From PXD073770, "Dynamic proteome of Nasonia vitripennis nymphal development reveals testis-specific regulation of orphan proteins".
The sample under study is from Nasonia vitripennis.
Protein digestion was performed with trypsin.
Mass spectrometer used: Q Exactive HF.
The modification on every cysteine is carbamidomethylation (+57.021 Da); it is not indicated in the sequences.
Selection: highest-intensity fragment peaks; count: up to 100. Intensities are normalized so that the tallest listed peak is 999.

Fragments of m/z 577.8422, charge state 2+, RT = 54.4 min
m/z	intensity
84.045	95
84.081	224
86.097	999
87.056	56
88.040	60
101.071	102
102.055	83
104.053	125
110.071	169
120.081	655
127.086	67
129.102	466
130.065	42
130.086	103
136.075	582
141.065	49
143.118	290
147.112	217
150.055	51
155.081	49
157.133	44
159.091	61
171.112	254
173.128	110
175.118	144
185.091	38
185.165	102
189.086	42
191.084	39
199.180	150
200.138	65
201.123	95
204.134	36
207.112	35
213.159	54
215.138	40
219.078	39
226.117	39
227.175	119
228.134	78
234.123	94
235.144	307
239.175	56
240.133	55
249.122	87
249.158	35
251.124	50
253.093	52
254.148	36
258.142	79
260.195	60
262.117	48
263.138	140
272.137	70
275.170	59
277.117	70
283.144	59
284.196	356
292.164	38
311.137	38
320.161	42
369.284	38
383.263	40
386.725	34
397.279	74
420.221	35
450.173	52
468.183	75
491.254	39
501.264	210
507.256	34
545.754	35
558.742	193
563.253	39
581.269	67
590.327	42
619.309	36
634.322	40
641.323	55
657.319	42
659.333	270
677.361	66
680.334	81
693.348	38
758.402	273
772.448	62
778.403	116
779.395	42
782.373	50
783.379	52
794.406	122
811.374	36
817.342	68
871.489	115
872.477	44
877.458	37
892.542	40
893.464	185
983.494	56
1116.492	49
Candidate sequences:
1. GILLVGTPEQK (prob. 0.99)
Calculated mass: 1153.6707 Da; Share of listed intensity explained: 40%; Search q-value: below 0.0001; Taxon: Nasonia vitripennis; Order taken from the database: G1-I2, G6-T7, P8-E9
Matched peaks: 84.045 [E-H2O immonium], 84.081 [K-NH3 immonium], 86.097 [L/I immonium], 101.071 [Q immonium], 102.055 [E immonium], 129.102 [y1-H2O], 130.086 [y1-NH3], 143.118 [a2], 147.112 [y1], 171.112 [b2], 258.142 [y2-NH3], 275.170 [y2], 284.196 [b3], 369.284 [a4], 383.263 [internal LLVG], 397.279 [b4], 501.264 [y4], 641.323 [y6-H2O], 659.333 [y6], 758.402 [y7], 871.489 [y8]